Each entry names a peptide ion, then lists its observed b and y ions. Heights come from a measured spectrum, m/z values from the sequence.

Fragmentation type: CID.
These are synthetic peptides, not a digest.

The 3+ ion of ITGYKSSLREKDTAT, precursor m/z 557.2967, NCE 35
"191.103","1" (y2)
"215.139","11" (b2)
"268.140","1" (y5++)
"272.160","1" (b3)
"282.163","1" (b5++)
"292.150","2" (y3)
"325.679","1" (b6++)
"369.195","1" (b7++)
"407.177","6" (y4)
"410.712","1" (y7++)
"425.737","1" (b8++)
"435.224","2" (b4)
"467.254","3" (y8++)
"503.788","5" (b9++)
"510.770","2" (y9++)
"535.272","3" (y5)
"563.319","1" (b5)
"568.309","2" (b10++)
"618.333","20" (y11++)
"632.356","7" (b11++)
"650.351","2" (b6)
"664.315","1" (y6)
"689.870","30" (b12++)
"699.865","13" (y12++)
"728.376","100" (y13++)
"737.383","1" (b7)
"740.394","14" (b13++)
"775.912","71" (b14++)
"778.899","87" (y14++)
"820.416","1" (y7)
"850.467","1" (b8)
"933.500","1" (y8)
"1006.568","1" (b9)
"1020.532","1" (y9)
"1107.564","2" (y10)
"1135.611","1" (b10)
"1235.659","1" (y11)
"1263.706","1" (b11)
"1378.733","1" (b12)

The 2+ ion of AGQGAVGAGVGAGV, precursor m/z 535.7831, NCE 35
"175.108","8" (y2)
"246.145","3" (y3)
"257.124","4" (b3)
"303.166","18" (y4)
"314.146","2" (b4)
"385.183","18" (b5)
"402.235","9" (y5)
"459.256","46" (y6)
"484.251","77" (b6)
"530.293","1" (y7)
"541.273","1" (b7)
"587.315","100" (y8)
"612.310","38" (b8)
"669.331","9" (b9)
"686.383","33" (y9)
"757.420","3" (y10)
"768.400","37" (b10)
"814.442","3" (y11)
"825.421","4" (b11)
"896.458","22" (b12)
"942.500","1" (y12)
"953.480","9" (b13)
"999.522","1" (y13)

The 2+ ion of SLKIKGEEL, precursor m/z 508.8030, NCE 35
"221.655","1" (b4++)
"285.702","1" (b5++)
"378.734","1" (b7++)
"390.187","1" (y3)
"442.302","37" (b4)
"447.209","4" (y4)
"465.287","13" (y8++)
"570.397","11" (b5)
"575.304","43" (y5)
"627.419","3" (b6)
"688.388","100" (y6)
"756.461","14" (b7)
"816.483","83" (y7)
"885.504","13" (b8)
"929.567","1" (y8)

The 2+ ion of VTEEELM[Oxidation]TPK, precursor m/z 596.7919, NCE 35
"201.123","7" (b2)
"244.166","7" (y2)
"303.170","1" (y5++)
"330.166","2" (b3)
"345.213","24" (y3)
"367.691","1" (y6++)
"432.213","1" (y7++)
"459.209","7" (b4)
"492.249","23" (y4)
"496.734","18" (y8++)
"547.258","27" (y9++)
"588.251","100" (b5)
"605.333","22" (y5)
"701.335","9" (b6)
"734.375","21" (y6)
"848.371","14" (b7)
"863.418","29" (y7)
"949.418","7" (b8)
"992.461","50" (y8)
"1046.471","1" (b9)
"1093.508","5" (y9)